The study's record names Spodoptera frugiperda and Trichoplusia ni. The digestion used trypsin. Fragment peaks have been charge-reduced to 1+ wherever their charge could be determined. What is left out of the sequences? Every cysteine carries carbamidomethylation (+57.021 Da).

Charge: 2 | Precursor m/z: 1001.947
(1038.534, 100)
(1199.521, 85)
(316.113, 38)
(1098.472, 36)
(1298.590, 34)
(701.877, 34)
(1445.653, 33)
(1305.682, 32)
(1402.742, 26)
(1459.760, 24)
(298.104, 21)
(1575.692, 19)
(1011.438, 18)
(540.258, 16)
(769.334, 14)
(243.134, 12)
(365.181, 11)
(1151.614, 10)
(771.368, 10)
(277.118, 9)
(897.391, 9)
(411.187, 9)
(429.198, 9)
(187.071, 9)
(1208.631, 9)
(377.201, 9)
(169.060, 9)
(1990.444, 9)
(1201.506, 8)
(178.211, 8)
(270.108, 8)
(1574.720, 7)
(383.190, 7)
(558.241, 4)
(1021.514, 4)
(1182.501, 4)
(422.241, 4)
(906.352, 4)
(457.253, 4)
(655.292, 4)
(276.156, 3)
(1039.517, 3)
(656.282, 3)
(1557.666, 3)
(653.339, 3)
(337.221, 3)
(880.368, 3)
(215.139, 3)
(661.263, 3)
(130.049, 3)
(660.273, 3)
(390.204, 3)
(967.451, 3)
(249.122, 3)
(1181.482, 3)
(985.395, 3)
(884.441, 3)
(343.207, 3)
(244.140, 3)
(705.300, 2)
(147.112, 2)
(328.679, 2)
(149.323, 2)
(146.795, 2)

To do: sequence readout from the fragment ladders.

A precursor at m/z 1001.947 with charge 2+ means a neutral mass of 2001.879 Da.

y ladder, read from the C-terminal end, beginning with water plus a proton (19.018):
y1 147.112: +128.094 = K
y2 276.156: +129.044 = E
y3 377.201: +101.045 = T
y4 540.258: +163.057 = Y
y5 655.292: +115.034 = D
y6 769.334: +114.042 = N
y7 897.391: +128.057 = Q
y8 1011.438: +114.047 = N
y9 1098.472: +87.034 = S
y10 1199.521: +101.049 = T
y11 1298.590: +99.069 = V
y12 1445.653: +147.063 = F
From the last y ion to the intact peptide (MH+): 557.23 = a gap, left open

b ions, from the N-terminus, starting at a proton (1.007):
b? 187.071: +186.064 = a gap (could be W, or A + D, or E + G, in either order)
b? 316.113: +129.042 = E
b? 429.198: +113.085 = L/I
b? 558.241: +129.043 = E
b? 705.300: +147.059 = F

Putting the steps together: [186.064]ELEFVTSNQNDYTEK. This is not a full sequence. Leu and Ile weigh the same, so both are written L.

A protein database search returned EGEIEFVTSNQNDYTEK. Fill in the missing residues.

- EG: calculated 186.064, observed 186.064
Whole peptide: calculated 2001.880 Da, measured 2001.879.

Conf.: 0.99
Explained peaks: 147.112 -> y1; 169.060 -> b2-18; 187.071 -> b2; 215.139 -> internal EI-28; 243.134 -> internal EI; 249.122 -> internal EF-28; 276.156 -> y2; 277.118 -> internal EF; 298.104 -> b3-18; 316.113 -> b3; 377.201 -> y3; 390.204 -> internal IEF; 411.187 -> b4-18; 429.198 -> b4; 540.258 -> y4; 558.241 -> b5; 655.292 -> y5; 705.300 -> b6; 769.334 -> y6; 880.368 -> y7-17; 897.391 -> y7; 1011.438 -> y8; 1098.472 -> y9; 1182.501 -> y10-17; 1199.521 -> y10; 1298.590 -> y11; 1445.653 -> y12; 1557.666 -> y13-17; 1574.720 -> y13